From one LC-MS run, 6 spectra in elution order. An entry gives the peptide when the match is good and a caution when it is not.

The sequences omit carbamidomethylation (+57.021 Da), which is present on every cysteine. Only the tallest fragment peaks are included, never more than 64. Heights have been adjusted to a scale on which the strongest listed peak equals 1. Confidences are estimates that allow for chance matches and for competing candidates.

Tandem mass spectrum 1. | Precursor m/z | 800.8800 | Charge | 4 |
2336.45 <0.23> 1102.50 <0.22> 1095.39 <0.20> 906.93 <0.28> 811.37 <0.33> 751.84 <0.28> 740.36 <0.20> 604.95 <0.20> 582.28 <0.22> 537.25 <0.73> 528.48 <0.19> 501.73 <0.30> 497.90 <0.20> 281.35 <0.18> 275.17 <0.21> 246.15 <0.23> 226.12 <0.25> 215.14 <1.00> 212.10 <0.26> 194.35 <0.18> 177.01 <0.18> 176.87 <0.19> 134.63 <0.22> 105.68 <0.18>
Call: EIPQAERYQEAAPNVANNTGPHAASCFGAK selected as M+2
Chance of being right: 45%
Next best: EIPQ[+0.9840]AERYQEAAPNVANNTGPHAASCFGAK selected as M+1 (prob. 5%); EIPQAERYQ[+0.9840]EAAPNVANNTGPHAASCFGAK selected as M+1 (prob. 5%)
Measured neutral mass: 3199.491 Da (M+2 peak)
Peak annotations (top candidate): a2 = 215.14; y8 = 811.37; y15^2+ = 751.84; y18^2+ = 906.93; int(PN) = 212.10; int(PQ) = 226.12; y11 = 1102.50; y5 = 582.28; y3 = 275.17; y18^3+ = 604.95

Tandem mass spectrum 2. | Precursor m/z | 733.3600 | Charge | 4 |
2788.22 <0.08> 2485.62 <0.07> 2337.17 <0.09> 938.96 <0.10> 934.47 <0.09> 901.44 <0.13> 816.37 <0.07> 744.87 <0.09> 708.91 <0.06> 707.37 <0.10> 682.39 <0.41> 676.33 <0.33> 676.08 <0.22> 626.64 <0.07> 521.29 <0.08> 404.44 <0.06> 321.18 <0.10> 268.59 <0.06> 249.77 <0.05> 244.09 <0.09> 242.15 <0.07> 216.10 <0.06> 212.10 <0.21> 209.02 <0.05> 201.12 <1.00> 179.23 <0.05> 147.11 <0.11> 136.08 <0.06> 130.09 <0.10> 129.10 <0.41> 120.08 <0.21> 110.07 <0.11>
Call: DIPNENELQFQIKECHLNADTVSSK selected as M+1
Chance of being right: 75%
Next best: DIPNEN[+0.9840]ELQFQIKECHLNADTVSSK (prob. 5%)
Measured neutral mass: 2929.411 Da (M+1 peak)
Peak annotations (top candidate): a2 = 201.12; y1-H2O = 129.10; int(PN) = 212.10; immonium F = 120.08; y1 = 147.11; immonium H = 110.07; y16^2+ = 938.96; y3 = 321.18; y7 = 707.37; y1-NH3 = 130.09; int(NE) = 244.09; y9 = 934.47; y13^2+ = 744.87; y5 = 521.29; int(LQ) = 242.15; int(NE-CO) = 216.10

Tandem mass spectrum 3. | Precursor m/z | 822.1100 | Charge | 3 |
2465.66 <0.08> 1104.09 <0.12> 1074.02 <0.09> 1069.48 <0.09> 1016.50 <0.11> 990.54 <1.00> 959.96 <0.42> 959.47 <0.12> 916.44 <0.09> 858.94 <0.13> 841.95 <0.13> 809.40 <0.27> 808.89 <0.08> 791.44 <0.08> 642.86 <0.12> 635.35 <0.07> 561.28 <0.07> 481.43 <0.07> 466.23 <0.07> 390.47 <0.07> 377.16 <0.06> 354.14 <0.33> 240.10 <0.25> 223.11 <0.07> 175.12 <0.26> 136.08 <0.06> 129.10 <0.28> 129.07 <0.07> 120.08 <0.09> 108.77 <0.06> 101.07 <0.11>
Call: QQNLPTVTSPGNLMVVQPDRIR selected as M+1
Chance of being right: 60%
Next best: none
Measured neutral mass: 2463.308 Da (M+1 peak)
Peak annotations: y18^2+ = 990.54; b3-NH3 = 354.14; y1 = 175.12; b2-NH3 = 240.10; y15^2+ = 841.95; y20^2+ = 1104.09; a1 = 101.07

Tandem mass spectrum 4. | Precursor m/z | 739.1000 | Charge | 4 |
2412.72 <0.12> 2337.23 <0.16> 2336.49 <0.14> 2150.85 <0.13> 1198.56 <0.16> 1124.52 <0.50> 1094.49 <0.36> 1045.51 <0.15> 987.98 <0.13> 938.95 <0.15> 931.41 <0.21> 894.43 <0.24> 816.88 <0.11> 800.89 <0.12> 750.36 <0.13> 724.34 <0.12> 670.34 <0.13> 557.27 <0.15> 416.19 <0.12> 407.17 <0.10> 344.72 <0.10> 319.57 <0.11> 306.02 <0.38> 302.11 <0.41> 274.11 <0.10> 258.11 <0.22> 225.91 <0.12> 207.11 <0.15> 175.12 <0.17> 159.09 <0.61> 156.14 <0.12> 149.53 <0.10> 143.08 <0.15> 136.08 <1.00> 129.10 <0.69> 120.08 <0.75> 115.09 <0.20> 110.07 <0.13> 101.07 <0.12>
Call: AADWLFSADVSRPPGSTVYTCMLNHR selected as M+2
Chance of being right: 90%
Next best: none
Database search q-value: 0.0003
Measured neutral mass: 2952.371 Da (M+2 peak)
Stretches of unproven order: W4-L5, S7-A8, V10-R12, P13-V18, T20-C21, M22-H25
Peak annotations: immonium Y = 136.08; immonium F = 120.08; immonium W = 159.09; y20^2+ = 1124.52; int(DW) = 302.11; y8 = 1094.49; b3 = 258.11; y7 = 931.41; a2 = 115.09; y1 = 175.12; b2 = 143.08; y18^2+ = 1045.51; b5 = 557.27; immonium H = 110.07; y5 = 670.34; y17^2+ = 987.98; y14^2+ = 816.88

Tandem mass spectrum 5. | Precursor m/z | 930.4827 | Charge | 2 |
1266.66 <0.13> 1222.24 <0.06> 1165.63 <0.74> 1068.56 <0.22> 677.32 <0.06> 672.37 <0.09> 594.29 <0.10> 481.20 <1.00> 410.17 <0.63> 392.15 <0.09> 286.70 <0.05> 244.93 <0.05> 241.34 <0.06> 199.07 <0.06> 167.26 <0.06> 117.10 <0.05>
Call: [+26.0157]-DGPNALTPPPTTPEWIK
Chance of being right: 40%
Next best: none
Measured neutral mass: 1858.951 Da
Peak annotations: b5 = 481.20; y10 = 1165.63; b4 = 410.17; y11 = 1266.66; b6 = 594.29; b4-H2O = 392.15; y5 = 672.37; b2 = 199.07; b7-H2O = 677.32

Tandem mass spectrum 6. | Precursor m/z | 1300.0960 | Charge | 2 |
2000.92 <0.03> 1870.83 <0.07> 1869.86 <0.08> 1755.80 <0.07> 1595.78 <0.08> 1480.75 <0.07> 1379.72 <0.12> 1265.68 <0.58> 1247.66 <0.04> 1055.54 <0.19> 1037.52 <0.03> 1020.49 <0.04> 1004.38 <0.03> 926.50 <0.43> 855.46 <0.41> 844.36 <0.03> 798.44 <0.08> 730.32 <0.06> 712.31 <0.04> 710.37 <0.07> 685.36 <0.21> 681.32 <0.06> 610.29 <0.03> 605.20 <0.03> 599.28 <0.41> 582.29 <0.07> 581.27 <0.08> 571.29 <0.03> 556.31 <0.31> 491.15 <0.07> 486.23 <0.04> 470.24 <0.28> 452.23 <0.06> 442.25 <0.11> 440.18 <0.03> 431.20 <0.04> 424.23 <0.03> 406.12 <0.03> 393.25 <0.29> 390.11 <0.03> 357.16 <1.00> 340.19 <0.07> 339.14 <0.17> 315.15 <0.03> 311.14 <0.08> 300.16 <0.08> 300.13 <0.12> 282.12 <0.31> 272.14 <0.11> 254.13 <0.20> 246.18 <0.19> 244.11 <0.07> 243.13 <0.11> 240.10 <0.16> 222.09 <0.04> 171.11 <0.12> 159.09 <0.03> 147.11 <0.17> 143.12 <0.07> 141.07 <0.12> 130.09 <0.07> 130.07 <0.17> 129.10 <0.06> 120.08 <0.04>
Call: [+42.0106]-AWGLEMNCDTNPLEAGLEYFVK
Chance of being right: 75%
Next best: none
Measured neutral mass: 2598.177 Da
Peak annotations: b3 = 357.16; y11 = 1265.68; y8 = 926.50; b5 = 599.28; y7 = 855.46; y4 = 556.31; b2-H2O = 282.12; y3 = 393.25; b4 = 470.24; y5 = 685.36; y9 = 1055.54; y2 = 246.18; b3-H2O = 339.14; y1 = 147.11; b2 = 300.13; y12 = 1379.72; int(GL) = 171.11; a4 = 442.25; a2 = 272.14; int(LE) = 243.13; b5-H2O = 581.27; int(YF) = 311.14; y6 = 798.44; y14 = 1595.78; y16 = 1869.86; int(PLE) = 340.19; y15 = 1755.80; y1-NH3 = 130.09; int(GL-CO) = 143.12; y13 = 1480.75; int(NCDT) = 491.15; int(WG) = 244.11; y1-H2O = 129.10; b6 = 730.32; b4-H2O = 452.23; immonium F = 120.08; int(GLEM) = 431.20; int(WGLE) = 486.23; y11-H2O = 1247.66; b6-H2O = 712.31; immonium W = 159.09; y9-H2O = 1037.52; int(MNC) = 406.12; y17 = 2000.92; int(EYF) = 440.18; a5 = 571.29; int(NCD) = 390.11; b7 = 844.36; b8 = 1004.38

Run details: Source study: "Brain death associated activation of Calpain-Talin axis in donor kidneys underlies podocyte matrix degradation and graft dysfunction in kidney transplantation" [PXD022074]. Sample source (organism): Homo sapiens. Experimental condition: run type: fraction series; material: kidney cortex biopsy, pooled; fraction: gel slice 08. Peptides were produced with trypsin as the protease. The data come from Q Exactive HF.